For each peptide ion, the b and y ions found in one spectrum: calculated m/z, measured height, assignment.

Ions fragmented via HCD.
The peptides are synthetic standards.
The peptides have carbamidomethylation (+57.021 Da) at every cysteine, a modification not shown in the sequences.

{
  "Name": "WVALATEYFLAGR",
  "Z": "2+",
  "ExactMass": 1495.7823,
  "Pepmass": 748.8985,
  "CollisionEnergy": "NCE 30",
  "moz": [175.119,232.140,286.155,303.178,357.192,416.262,470.276,541.313,563.330,726.393,855.436,956.484,1027.521,1140.605,1194.619,1211.642,1310.710],
  "y": [4,7,72,10,67,9,7,4,12,24,18,53,66,35,2,100,9],
  "ion": ["y1","y2","b2","y3","b3","y4","b4","b5","y5","y6","y7","y8","y9","y10","b10","y11","y12"]
}

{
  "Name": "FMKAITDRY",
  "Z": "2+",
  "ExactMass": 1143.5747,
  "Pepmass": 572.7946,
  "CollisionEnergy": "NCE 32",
  "moz": [182.081,279.116,338.182,407.211,433.740,453.209,478.248,482.258,499.260,554.257,591.332,667.341,738.378,866.473,997.514],
  "y": [2,5,13,3,35,4,13,1,9,26,2,46,100,63,7],
  "ion": ["y1","b2","y2","b3","y7++","y3","b4","b8++","y8++","y4","b5","y5","y6","y7","y8"]
}

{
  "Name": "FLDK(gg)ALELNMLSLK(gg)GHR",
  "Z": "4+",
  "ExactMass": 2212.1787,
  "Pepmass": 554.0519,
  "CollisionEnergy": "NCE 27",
  "moz": [175.119,242.145,261.160,306.172,312.178,345.184,362.714,369.199,376.187,390.545,401.727,406.230,428.240,462.772,466.248,508.949,522.790,528.293,579.811,585.314,611.337,618.325,641.856,651.683,689.362,706.377,724.421,745.390,762.919,798.438,802.446,811.453,924.537,931.488],
  "y": [14,3,39,4,4,6,5,23,9,3,11,16,6,39,12,6,4,50,5,100,22,8,92,68,48,91,14,12,34,39,24,34,15,32],
  "ion": ["y1","y5+++","b2","y4++","y2","b5++","y5++","y3","b3","y9+++","b6++","y6++","y10+++","y7++","b7++","y12+++","b8++","y8++","b9++","y9++","y4","b4","y10++","y15+++","b5","y11++","y5","b12++","y12++","y13++","b6","y6","y7","b7"]
}

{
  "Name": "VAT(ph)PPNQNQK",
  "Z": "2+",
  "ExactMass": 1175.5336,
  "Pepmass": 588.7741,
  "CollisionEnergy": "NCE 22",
  "moz": [147.113,171.113,352.127,364.688,389.214,413.214,503.721,517.273,539.240,660.275,728.369,825.421,1006.435],
  "y": [4,13,79,3,4,31,11,3,5,3,11,100,9],
  "ion": ["y1","b2","b3","y6++","y3","y7++","y8++","y4","y9++","b6","y6","y7","y8"]
}

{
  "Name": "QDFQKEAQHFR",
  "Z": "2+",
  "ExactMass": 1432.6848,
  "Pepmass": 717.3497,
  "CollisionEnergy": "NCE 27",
  "moz": [595.807,658.342,787.385,915.480],
  "y": [100,33,67,33],
  "ion": ["y9++","y5","y6","y7"]
}

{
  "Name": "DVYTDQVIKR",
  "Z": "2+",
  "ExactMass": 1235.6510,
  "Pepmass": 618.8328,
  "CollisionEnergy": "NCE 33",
  "moz": [175.119,215.103,303.214,322.216,378.166,379.730,416.298,430.253,479.214,511.785,515.366,561.319,594.241,643.425,722.299,758.452,821.368,859.500,1022.563],
  "y": [26,37,15,3,13,8,18,27,5,76,20,7,2,35,2,60,2,100,75],
  "ion": ["y1","b2","y2","y5++","b3","y6++","y3","y7++","b4","y8++","y4","y9++","b5","y5","b6","y6","b7","y7","y8"]
}

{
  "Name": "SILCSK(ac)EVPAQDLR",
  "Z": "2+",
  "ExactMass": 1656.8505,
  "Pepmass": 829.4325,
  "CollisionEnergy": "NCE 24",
  "moz": [175.119,201.123,288.203,314.207,403.230,474.238,531.289,561.270,592.817,602.326,672.832,699.378,729.375,731.376,798.447,860.418,927.489,959.487,1097.595,1184.627,1344.658,1457.742],
  "y": [2,10,6,7,6,4,3,1,1,3,16,100,17,4,20,8,22,15,10,20,10,3],
  "ion": ["y1","b2","y2","b3","y3","b4","y4","b5","y10++","y5","y11++","y6","y12++","b6","y7","b7","y8","b8","y9","y10","y11","y12"]
}

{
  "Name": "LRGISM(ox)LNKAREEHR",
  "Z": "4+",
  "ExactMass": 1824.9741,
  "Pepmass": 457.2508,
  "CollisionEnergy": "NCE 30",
  "moz": [175.119,264.169,312.178,337.686,347.185,384.879,399.204,433.891,440.298,462.902,463.252,520.273,527.330,551.295,576.815,674.365],
  "y": [36,5,23,9,5,9,27,5,18,9,59,100,23,9,41,14],
  "ion": ["y1","b5++","y2","b6++","y8+++","y9+++","y6++","y10+++","b4","y11+++","y7++","y8++","b5","b14+++","y9++","b6"]
}

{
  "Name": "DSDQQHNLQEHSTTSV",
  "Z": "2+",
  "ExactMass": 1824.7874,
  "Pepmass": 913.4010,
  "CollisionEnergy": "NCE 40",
  "moz": [118.086,203.066,205.118,306.166,318.093,446.152,469.702,494.246,533.731,574.210,598.252,631.305,666.782,710.298,711.269,760.347,825.312,938.396,1001.490,1066.455,1115.533,1195.497,1252.592],
  "y": [12,74,48,13,56,82,18,8,8,48,8,43,41,26,85,19,100,90,8,52,8,58,6],
  "ion": ["y1","b2","y2","y3","b3","b4","b8++","y5","b9++","b5","b10++","y6","b11++","b12++","b6","y7","b7","b8","y9","b9","y10","b10","y11"]
}

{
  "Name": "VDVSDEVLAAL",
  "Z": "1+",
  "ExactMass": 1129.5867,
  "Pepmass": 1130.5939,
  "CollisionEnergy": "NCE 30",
  "moz": [203.139,215.103,274.176,314.171,387.260,401.203,486.329,516.230,645.273,744.341,857.425,928.462,999.499],
  "y": [3,13,2,14,2,9,1,14,100,33,12,7,3],
  "ion": ["y2","b2","y3","b3","y4","b4","y5","b5","b6","b7","b8","b9","b10"]
}

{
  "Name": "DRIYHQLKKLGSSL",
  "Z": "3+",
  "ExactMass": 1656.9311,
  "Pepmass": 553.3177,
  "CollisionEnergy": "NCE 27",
  "moz": [407.204,685.342],
  "y": [100,67],
  "ion": ["b6++","b5"]
}